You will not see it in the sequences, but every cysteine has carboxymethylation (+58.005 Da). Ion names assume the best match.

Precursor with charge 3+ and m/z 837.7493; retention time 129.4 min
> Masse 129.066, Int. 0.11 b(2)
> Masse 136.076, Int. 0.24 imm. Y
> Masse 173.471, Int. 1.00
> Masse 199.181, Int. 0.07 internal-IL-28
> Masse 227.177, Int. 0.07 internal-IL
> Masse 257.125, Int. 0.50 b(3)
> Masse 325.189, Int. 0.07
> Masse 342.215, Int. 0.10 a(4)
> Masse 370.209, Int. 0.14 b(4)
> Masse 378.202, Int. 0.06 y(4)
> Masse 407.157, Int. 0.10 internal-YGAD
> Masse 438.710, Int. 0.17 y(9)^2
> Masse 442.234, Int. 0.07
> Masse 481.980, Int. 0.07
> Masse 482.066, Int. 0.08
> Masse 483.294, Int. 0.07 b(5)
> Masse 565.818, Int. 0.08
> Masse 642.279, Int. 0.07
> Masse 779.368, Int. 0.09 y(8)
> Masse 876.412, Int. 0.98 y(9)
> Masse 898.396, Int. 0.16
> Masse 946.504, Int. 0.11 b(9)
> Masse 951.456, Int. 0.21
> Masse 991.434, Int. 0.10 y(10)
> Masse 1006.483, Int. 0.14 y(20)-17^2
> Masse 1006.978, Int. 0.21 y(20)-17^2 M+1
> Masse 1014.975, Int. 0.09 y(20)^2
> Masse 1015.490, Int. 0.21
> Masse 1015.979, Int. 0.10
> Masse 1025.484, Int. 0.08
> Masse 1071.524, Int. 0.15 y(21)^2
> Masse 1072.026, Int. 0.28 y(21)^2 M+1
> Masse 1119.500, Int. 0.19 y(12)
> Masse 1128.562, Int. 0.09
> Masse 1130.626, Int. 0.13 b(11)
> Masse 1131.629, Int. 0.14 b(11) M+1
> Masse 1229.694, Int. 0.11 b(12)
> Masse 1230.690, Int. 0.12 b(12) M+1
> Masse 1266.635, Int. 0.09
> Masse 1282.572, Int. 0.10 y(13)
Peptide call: AGQILQAELLAVYGADPGTQDSSGK and a sodium ion in place of a proton (+21.982 Da), position not fixed by the fragments (fairly confident)
Source protein: ARF GTPase-activating protein GIT2 (GIT2, Q14161)
Location: 177-201
Taxon: Homo sapiens

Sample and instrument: The sample comes from Homo sapiens. Conditions of this sample: material: immortalized podocytes, streptavidin pulldown; treatment: BioID bait Rac1; genotype: nucleotide-free mutant. Enzymatic digestion was performed using trypsin. Note that the instrument was Orbitrap Fusion.